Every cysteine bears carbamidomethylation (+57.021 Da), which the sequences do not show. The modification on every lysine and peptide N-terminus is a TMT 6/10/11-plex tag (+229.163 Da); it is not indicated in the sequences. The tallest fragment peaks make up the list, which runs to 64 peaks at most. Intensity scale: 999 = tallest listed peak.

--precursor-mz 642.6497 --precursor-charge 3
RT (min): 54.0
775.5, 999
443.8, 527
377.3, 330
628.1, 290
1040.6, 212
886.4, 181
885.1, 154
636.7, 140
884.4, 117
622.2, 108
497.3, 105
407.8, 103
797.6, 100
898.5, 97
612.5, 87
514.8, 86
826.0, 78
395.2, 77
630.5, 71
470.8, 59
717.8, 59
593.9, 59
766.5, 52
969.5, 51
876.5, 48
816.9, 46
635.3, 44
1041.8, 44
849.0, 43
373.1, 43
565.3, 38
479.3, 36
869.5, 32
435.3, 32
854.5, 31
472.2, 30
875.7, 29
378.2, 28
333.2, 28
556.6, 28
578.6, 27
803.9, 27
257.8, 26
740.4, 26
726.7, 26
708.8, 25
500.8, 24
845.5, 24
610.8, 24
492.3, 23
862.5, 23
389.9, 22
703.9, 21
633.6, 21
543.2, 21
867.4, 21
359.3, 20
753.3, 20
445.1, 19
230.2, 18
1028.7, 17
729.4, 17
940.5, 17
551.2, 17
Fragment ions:
ion	m/z
y3 +TTR	377.3
y4 +D	492.3
y6 +TF	740.4
y7 +G	797.6
y8 +T	898.5
y9 +A	969.5
y10 +A	1040.6
y11++ +D	578.6
b6	886.4
b6++	443.8
b8 +AA	1028.7
b8++	514.8
b10++ +TG	593.9
b13++ +TFD	775.5
b14++ +T	826.0
b15++ +T	876.5
b3-NH3	497.3
b6-NH3	869.5
y3 13C	378.2
y10 13C	1041.8
Top candidate: AGRPCDAATGTFDTTR 0.99
Mods: only the fixed ones
Molecular formula: C76[13C]4H129N24[15N]O28S
Monoisotopic mass: 1924.9264 Da
Bonds covered: 10 of 15
Precursor neutral mass: 1924.927 Da

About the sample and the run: The origin of the sample is Paratrimastix pyriformis. Sample details: material: cells; tmt channels: differential centrifugation subcellular fractions (LOPIT). Cleavage enzyme: trypsin. The spectra come from Orbitrap Fusion, and fragmentation was by CID. Fragment masses are of low resolution, good to about 0.5 m/z.